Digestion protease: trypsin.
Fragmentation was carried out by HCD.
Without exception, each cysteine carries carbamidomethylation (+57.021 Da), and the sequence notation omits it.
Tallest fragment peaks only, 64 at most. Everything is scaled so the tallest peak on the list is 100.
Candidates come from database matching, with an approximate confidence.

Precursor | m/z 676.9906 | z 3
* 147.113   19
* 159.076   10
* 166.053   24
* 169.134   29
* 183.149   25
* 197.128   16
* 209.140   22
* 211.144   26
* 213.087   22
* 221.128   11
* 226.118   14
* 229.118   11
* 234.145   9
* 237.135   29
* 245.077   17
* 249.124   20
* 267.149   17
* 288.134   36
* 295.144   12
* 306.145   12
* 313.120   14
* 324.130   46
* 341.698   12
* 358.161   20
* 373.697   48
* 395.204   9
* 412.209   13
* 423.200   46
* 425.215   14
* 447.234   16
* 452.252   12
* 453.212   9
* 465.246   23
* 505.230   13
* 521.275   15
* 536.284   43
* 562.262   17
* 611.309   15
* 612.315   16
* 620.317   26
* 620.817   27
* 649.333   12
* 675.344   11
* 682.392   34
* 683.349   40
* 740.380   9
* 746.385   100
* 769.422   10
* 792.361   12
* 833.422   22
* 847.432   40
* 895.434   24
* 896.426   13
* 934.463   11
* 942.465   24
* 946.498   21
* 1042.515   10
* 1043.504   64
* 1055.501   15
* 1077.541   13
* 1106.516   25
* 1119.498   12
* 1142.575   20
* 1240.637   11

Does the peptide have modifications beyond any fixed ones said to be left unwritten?
Yes, record oxidation on M15.

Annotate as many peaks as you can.
- y(6), 746.385
- y(6)^2, 373.697
- b(3)-H2O, 288.134
- y(6)-CH4SO, 682.392
- y(10), 1106.516
- y(7), 833.422
- int(LDE), 358.161
- y(1), 147.113
- y(4), 521.275
- a(4), 425.215
- int(FLDE), 505.230
- y(5), 649.333
- b(7)-H2O, 792.361
- b(3), 306.145
- y(6)-CH4SO^2, 341.698
- y(8), 934.463
- y(7)-CH4SO, 769.422
- b(2), 159.076
- y(10)-CH4SO, 1042.515
- b(4), 453.212

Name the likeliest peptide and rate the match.
GTFFLDEIGDTSPQM[+15.9949]QVK (near certain)
Likely also present: DAHVIFPDPMGATGNTMVTAIDHYK (4+), giving b(3) 324.130, b(4) 423.200, y(3) 447.234, b(5) 536.284, y(4) 562.262, y(5) 675.344, b(6) 683.349, y(7) 847.432, b(8) 895.434, y(8) 946.498, y(9) 1077.541